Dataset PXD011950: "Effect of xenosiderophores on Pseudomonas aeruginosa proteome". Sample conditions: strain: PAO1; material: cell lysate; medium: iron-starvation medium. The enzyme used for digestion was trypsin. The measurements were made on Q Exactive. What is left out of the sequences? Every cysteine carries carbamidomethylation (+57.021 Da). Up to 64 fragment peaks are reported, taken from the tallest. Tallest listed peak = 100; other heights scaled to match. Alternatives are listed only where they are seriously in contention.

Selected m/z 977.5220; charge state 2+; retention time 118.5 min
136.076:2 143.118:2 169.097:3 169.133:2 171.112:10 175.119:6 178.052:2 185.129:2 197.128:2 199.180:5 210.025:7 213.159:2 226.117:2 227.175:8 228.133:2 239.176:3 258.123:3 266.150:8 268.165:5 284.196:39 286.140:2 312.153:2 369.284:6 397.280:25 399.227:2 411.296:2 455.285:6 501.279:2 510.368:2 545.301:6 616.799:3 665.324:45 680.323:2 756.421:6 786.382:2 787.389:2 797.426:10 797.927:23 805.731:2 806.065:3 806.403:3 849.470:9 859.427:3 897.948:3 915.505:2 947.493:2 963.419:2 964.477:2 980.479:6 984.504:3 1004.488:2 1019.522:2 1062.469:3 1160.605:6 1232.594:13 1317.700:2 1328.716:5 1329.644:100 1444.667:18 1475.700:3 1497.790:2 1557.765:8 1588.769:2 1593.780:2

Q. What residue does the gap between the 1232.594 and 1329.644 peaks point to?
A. Peak-to-peak difference 97.050; matches proline (P), residue mass 97.053.

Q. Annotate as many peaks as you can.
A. 175.119 = y1 | 545.301 = y4 | 859.427 = y7 | 1232.594 = y10 | 616.799 = y10 2+ | 1329.644 = y11 | 665.324 = y11 2+ | 1444.667 = y12 | 1557.765 = y13 | 171.112 = b2 | 284.196 = b3 | 397.280 = b4 | 510.368 = b5 | 399.227 = y3-NH3 | 143.118 = a2 | 369.284 = a4 | 199.180 = internal-LL-CO | 213.159 = internal-VL | 227.175 = internal-LL | 455.285 = internal-LLID

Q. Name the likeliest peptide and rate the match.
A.
1. AVLLIDPPFEQADELQR - very strong